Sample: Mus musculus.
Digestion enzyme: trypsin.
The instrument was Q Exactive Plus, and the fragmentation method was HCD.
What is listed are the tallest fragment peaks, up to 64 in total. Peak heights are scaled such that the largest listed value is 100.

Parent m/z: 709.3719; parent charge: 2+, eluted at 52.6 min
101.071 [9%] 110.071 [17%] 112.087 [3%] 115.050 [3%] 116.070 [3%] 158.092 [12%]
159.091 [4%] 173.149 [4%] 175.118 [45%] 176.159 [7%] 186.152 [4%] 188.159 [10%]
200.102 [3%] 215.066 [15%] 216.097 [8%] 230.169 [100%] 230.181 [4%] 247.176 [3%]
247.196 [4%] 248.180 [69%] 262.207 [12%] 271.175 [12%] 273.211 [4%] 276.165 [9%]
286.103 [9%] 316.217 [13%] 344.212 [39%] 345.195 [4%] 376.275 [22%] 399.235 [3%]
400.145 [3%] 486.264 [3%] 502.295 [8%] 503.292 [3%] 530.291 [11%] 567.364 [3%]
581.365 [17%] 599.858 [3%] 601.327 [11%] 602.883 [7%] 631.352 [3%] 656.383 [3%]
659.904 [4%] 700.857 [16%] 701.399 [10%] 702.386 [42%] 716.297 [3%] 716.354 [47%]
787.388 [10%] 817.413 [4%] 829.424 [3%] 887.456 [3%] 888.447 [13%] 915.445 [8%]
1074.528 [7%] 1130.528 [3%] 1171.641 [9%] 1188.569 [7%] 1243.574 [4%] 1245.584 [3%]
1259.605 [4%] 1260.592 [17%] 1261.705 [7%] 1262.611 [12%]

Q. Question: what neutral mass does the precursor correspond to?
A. 1416.729 Da, calculated as (m/z − 1.00728) × 2.

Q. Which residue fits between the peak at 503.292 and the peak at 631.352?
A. The two peaks differ by 128.060; this matches glutamine (Q), residue mass 128.059.

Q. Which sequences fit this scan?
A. [+229.1629]-NWADAQSQLR [near certain, 99%]

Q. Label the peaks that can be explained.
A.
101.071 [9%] [Q immonium] 110.071 [17%] [unknown] 112.087 [3%] [R-NH3 immonium] 115.050 [3%] [unknown] 116.070 [3%] [unknown] 158.092 [12%] [y1-NH3]
159.091 [4%] [W immonium] 173.149 [4%] [unknown] 175.118 [45%] [y1] 176.159 [7%] [unknown] 186.152 [4%] [unknown] 188.159 [10%] [unknown]
200.102 [3%] [AQ internal] 215.066 [15%] [unknown] 216.097 [8%] [QS internal] 230.169 [100%] [tag ion] 230.181 [4%] [unknown] 247.176 [3%] [unknown]
247.196 [4%] [unknown] 248.180 [69%] [unknown] 262.207 [12%] [unknown] 271.175 [12%] [y2-NH3] 273.211 [4%] [unknown] 276.165 [9%] [unknown]
286.103 [9%] [unknown] 316.217 [13%] [a1] 344.212 [39%] [b1] 345.195 [4%] [unknown] 376.275 [22%] [unknown] 399.235 [3%] [y3-NH3]
400.145 [3%] [unknown] 486.264 [3%] [y4-NH3] 502.295 [8%] [a2] 503.292 [3%] [y4] 530.291 [11%] [b2] 567.364 [3%] [unknown]
581.365 [17%] [unknown] 599.858 [3%] [unknown] 601.327 [11%] [b3] 602.883 [7%] [unknown] 631.352 [3%] [y5] 656.383 [3%] [unknown]
659.904 [4%] [unknown] 700.857 [16%] [precursor-NH3++] 701.399 [10%] [unknown] 702.386 [42%] [y6] 716.297 [3%] [unknown] 716.354 [47%] [b4]
787.388 [10%] [b5] 817.413 [4%] [y7] 829.424 [3%] [unknown] 887.456 [3%] [a6] 888.447 [13%] [y8] 915.445 [8%] [b6]
1074.528 [7%] [y9] 1130.528 [3%] [b8] 1171.641 [9%] [unknown] 1188.569 [7%] [unknown] 1243.574 [4%] [unknown] 1245.584 [3%] [unknown]
1259.605 [4%] [unknown] 1260.592 [17%] [unknown] 1261.705 [7%] [unknown] 1262.611 [12%] [unknown]

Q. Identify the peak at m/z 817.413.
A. Ion y7 is the peak at m/z 817.413: the last 7 residues (DAQSQLR), charge 1+.

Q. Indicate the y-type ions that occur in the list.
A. y1, y4, y5, y6, y7, y8 and y9.

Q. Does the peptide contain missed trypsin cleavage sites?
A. There are none.

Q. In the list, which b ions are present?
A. b1, b2, b3, b4, b5, b6 and b8.